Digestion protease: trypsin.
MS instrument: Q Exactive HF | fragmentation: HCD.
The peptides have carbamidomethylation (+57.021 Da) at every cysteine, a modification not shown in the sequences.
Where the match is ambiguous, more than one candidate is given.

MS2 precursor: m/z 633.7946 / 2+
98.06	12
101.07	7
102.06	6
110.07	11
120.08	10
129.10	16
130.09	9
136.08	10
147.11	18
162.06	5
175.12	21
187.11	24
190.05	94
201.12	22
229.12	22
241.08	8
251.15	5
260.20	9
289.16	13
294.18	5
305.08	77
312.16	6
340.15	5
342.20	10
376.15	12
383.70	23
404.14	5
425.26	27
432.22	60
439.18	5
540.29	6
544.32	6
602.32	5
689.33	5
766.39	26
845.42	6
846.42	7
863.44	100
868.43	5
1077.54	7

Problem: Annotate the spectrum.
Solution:
m/z 175.12: y1 +R
m/z 425.26: y3 +HL
m/z 540.29: y4 +D
m/z 766.39: y6 +PE
m/z 383.70: y6²⁺
m/z 863.44: y7 +P
m/z 432.22: y7²⁺
m/z 1077.54: y9 +DV
m/z 190.05: b1 +[Acetyl]-M[Oxidation]
m/z 305.08: b2 +D
m/z 846.42: y7-NH3
m/z 241.08: b2-CH4SO
m/z 340.15: b3-CH4SO
m/z 162.06: a1
m/z 376.15: a3
m/z 251.15: internal HL
m/z 294.18: internal VPP
m/z 312.16: internal DVP
m/z 439.18: internal PPED
m/z 102.06: imm. E
m/z 110.07: imm. H

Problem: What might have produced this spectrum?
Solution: {"[Acetyl]-M[Oxidation]DVPPEDHLR": 0.99}

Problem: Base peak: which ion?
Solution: The ion y7 gives the peak at m/z 863.44; it corresponds to the last 7 residues (PPEDHLR), charge 1+.

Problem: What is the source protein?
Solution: Phosphatidylinositol-4,5-bisphosphate 4-phosphatase (pipp-4p, A0ACB0DPY6, Caenorhabditis elegans), residues 1 to 10.

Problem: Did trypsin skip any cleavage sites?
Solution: No.